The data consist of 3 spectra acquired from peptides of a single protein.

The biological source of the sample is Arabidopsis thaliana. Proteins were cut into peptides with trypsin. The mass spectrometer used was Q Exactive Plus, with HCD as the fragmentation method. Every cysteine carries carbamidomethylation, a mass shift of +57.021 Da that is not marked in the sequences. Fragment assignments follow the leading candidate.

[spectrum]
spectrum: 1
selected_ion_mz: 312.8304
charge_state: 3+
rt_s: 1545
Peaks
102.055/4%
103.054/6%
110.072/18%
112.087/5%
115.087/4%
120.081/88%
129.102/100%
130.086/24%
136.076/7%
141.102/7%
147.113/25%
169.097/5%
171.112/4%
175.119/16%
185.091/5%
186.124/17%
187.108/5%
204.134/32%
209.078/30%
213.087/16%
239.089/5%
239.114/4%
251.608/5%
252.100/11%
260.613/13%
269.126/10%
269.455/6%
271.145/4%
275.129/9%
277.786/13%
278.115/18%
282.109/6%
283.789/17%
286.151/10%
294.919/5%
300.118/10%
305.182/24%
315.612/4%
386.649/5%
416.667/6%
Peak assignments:
120.081  imm(F)
129.102  y1-H2O
130.086  y1-NH3
147.113  y1
169.097  b2-NH3
186.124  b2
187.108  y2-NH3
204.134  y2
282.109  internal PDS-H2O
300.118  internal PDS
305.182  y3
ID: GKPDSFTGK
Conf.: fairly high, 95%
Alternatives: nothing close

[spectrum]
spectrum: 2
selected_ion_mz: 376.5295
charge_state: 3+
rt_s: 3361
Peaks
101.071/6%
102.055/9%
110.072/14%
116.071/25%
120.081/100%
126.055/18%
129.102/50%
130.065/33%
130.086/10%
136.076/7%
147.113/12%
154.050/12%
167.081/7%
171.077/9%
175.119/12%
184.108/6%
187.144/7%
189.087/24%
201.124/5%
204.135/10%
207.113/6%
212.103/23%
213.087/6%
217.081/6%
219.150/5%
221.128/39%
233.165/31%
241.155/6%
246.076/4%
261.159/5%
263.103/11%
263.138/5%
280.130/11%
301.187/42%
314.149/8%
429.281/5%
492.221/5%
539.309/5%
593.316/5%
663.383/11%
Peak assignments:
102.055  imm(E)
120.081  imm(F)
129.102  y1-H2O
130.086  y1-NH3
147.113  y1
189.087  a2
204.135  y2
217.081  b2
301.187  y3
429.281  y4
663.383  y6
ID: SETFSFKPGK
Conf.: high, 99%
Alternatives: nothing close

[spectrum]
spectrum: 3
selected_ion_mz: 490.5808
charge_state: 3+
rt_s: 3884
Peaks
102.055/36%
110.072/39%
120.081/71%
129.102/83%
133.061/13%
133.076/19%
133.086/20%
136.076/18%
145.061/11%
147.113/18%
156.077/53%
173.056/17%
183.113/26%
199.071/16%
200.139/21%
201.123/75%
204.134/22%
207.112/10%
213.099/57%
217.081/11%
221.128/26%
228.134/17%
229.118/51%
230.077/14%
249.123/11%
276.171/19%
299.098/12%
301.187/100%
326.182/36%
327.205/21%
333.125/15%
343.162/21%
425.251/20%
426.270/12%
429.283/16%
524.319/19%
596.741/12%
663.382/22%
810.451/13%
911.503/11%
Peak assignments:
102.055  imm(E)
120.081  imm(F)
129.102  y1-H2O
147.113  y1
201.123  a2
204.134  y2
229.118  b2
230.077  internal DGG
301.187  y3
343.162  b4
429.283  y4
663.382  y6
810.451  y7
911.503  y8
ID: IDGGSETFSFKPGK
Conf.: high, 99%
Alternatives: nothing close

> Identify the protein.
Oxygen-evolving enhancer protein 1-1, chloroplastic (PSBO1, P23321).

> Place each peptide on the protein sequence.
IDGGSETFSFKPGK (117-130), SETFSFKPGK (121-130), GKPDSFTGK (222-230).

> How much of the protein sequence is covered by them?
Covered: 23 of 332 residues = 7%.